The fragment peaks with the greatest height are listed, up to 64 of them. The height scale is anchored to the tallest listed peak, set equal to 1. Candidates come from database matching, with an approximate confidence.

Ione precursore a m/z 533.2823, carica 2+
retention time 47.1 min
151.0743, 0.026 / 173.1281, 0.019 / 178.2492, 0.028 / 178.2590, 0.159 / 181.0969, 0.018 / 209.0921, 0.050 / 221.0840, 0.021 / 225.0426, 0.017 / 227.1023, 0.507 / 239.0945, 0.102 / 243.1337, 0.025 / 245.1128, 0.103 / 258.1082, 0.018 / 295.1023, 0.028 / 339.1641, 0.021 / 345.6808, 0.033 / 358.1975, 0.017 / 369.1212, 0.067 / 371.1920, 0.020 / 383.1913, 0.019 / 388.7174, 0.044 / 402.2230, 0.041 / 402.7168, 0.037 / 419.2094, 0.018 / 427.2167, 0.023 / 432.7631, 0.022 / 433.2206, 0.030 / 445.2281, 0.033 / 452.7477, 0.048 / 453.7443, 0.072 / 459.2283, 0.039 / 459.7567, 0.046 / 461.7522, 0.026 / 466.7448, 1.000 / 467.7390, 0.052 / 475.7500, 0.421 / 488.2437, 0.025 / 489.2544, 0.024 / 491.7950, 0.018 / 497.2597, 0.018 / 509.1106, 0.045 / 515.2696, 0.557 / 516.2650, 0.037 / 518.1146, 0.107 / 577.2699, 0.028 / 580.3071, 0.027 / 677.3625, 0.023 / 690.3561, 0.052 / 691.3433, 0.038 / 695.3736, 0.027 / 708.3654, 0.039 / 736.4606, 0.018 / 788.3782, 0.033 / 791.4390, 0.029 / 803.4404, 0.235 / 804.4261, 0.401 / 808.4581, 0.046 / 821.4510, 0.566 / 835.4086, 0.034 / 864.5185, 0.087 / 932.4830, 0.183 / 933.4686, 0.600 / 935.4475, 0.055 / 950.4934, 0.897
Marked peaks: 245.1128 = y_2, 358.1975 = y_3, 695.3736 = y_6, 808.4581 = y_7, 258.1082 = b_2, 371.1920 = b_3, 708.3654 = b_6, 821.4510 = b_7, 950.4934 = b_8, 475.7500 = b_8^2, 227.1023 = y_2-18, 677.3625 = y_6-18, 577.2699 = b_5-18, 690.3561 = b_6-18, 691.3433 = b_6-17, 345.6808 = b_6-18^2, 803.4404 = b_7-18, 804.4261 = b_7-17, 402.2230 = b_7-18^2, 402.7168 = b_7-17^2, 932.4830 = b_8-18, 933.4686 = b_8-17, 466.7448 = b_8-18^2, 243.1337 = internal-EI
Possible identities:
1. QEISHLIEP (prob. 0.99)
PTMs: none
Explained intensity: 71%
Cleavages seen: 5 of 8
Taxon: Homo sapiens

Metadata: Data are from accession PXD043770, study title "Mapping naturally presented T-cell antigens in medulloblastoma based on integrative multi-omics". Biological source: Homo sapiens. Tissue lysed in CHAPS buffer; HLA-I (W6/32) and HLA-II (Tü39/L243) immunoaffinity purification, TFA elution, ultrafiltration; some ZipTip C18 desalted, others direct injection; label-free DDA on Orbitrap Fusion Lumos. Conditions of this sample: material: brain tumor tissue; clinical group: medulloblastoma; extract: HLA class I immunoprecipitation (W6/32). The peptides were not produced by a protease digestion step. Instrument: Orbitrap Fusion Lumos (fragmentation by CID).